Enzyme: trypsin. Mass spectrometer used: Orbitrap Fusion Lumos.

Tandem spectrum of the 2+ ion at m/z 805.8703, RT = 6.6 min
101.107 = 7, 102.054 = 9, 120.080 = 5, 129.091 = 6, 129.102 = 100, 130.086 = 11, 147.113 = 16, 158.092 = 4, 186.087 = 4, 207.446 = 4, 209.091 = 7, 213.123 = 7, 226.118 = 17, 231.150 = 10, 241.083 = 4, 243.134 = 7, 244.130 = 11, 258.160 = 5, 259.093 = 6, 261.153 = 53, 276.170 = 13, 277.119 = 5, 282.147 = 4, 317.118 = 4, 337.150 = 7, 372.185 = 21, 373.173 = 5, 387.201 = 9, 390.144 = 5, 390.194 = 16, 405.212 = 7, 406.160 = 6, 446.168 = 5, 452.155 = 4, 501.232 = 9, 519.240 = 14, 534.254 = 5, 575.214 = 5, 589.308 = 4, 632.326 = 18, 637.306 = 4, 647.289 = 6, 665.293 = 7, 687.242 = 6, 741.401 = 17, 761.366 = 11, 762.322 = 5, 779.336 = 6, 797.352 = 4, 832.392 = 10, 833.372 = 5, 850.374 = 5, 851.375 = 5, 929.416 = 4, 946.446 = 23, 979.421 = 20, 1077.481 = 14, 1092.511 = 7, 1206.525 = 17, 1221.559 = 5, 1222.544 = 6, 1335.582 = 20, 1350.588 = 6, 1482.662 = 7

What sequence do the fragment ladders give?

Neutral mass 1609.726 Da (precursor m/z 805.8703, 2+).

The y-ion series, read from the C-terminus, with a start of 19.018 (water plus a proton):
y1 147.113: +128.095 = K
y2 261.153: +114.040 = N
y3 390.194: +129.041 = E
y4 519.240: +129.046 = E
y5 632.326: +113.086 = L/I
y6 761.366: +129.040 = E
y7 832.392: +71.026 = A
y8 946.446: +114.054 = N
y9 1077.481: +131.035 = M
y10 1206.525: +129.044 = E
y11 1335.582: +129.057 = E
How far from the last y ion to MH+? 275.15 = a gap that fits F + K (order open)

The b series is read from the N-terminus and starts from a proton (1.007):
b2 276.170: +275.163 = a gap that fits F + K (order open)
b3 405.212: +129.042 = E
b4 534.254: +129.042 = E
b5 665.293: +131.039 = M
b6 779.336: +114.043 = N
b7 850.374: +71.038 = A
b8 979.421: +129.047 = E
b9 1092.511: +113.090 = L/I
b10 1221.559: +129.048 = E
b11 1350.588: +129.029 = E
What is left from the last b ion to MH+ less water: 242.13 = a gap that fits E + L/I, or K + N (order open)

The steps fix <275.163>EEMNAELEENK, where a mass stands for residues that they leave open. Read L as L or I.

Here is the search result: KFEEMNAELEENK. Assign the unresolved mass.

- KF: calculated 275.163, observed 275.163
Calculated mass 1609.729 Da; observed 1609.726 Da.

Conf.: near certain, 99%
Fragment matches:
129.102,y1-H2O
261.153,y2
946.446,y8
372.185,y3-H2O
979.421,b8
1335.582,y11
632.326,y5
1206.525,y10
147.113,y1
390.194,y3
1077.481,y9
519.240,y4
276.170,b2
244.130,y2-NH3
130.086,y1-NH3
761.366,y6
832.392,y7
501.232,y4-H2O
102.054,imm E
387.201,b3-H2O
665.293,b5
243.134,EL internal
1092.511,b9
101.107,a1
405.212,b3
259.093,EE internal
1350.588,b11
647.289,b5-H2O
406.160,FEE internal
779.336,b6
120.080,imm F
1221.559,b10
446.168,EMNA internal
851.375,b7 isotope
850.374,b7
373.173,y3-NH3
534.254,b4
762.322,b6-NH3
277.119,FE internal
258.160,b2-H2O
797.352,precursor-NH3 2+
929.416,y8-NH3
241.083,EE-H2O internal
158.092,NA-CO internal
186.087,NA internal